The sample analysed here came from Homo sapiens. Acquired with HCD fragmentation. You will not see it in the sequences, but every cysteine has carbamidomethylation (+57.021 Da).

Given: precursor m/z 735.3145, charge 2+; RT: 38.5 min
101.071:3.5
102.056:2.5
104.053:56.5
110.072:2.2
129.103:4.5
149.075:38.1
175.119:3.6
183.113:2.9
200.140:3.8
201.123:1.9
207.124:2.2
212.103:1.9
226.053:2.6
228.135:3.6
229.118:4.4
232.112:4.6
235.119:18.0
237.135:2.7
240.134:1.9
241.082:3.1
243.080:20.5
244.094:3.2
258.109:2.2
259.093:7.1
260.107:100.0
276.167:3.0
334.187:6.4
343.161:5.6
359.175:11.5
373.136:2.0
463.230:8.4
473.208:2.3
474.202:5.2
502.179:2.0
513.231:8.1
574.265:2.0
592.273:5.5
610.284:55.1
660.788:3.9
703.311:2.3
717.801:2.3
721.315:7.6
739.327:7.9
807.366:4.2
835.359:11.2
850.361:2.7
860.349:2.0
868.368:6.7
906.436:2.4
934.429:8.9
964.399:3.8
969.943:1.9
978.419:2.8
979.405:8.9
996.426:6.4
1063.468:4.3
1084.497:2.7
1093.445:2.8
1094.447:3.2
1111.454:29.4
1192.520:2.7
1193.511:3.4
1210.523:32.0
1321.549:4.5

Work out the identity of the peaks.
513.231 is y4 | 610.284 is y5 +P | 739.327 is y6 +E | 868.368 is y7 +E | 996.426 is y8 +Q | 1111.454 is y9 +D | 1210.523 is y10 +V | 260.107 is b2 +MQ | 359.175 is b3 +V | 474.202 is b4 +D | 860.349 is b7 +QEE | 259.093 is y2-H2O | 592.273 is y5-H2O | 721.315 is y6-H2O | 850.361 is y7-H2O | 978.419 is y8-H2O | 979.405 is y8-NH3 | 1093.445 is y9-H2O | 1192.520 is y10-H2O | 1321.549 is y11-NH3 | 660.788 is y11-H2O^2 | 243.080 is b2-NH3 | 232.112 is a2 | 200.140 is QV-CO internal | 201.123 is VE-CO internal | 207.124 is PH-CO internal | 228.135 is QV internal | 229.118 is VE internal | 235.119 is PH internal | 237.135 is HV internal | 244.094 is DQ internal | 258.109 is QE internal | 334.187 is PHV internal | 343.161 is QVD internal | 373.136 is DQE internal | 463.230 is EPHV internal | 502.179 is DQEE internal | 101.071 is imm. Q | 102.056 is imm. E | 104.053 is imm. M | 110.072 is imm. H | 1094.447 is y9-H2O iso1

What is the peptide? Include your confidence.
1) MQVDQEEPHVEE (prob. 0.99)

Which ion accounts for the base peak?
m/z 260.107 = b2; the first 2 residues (MQ), charge 1+.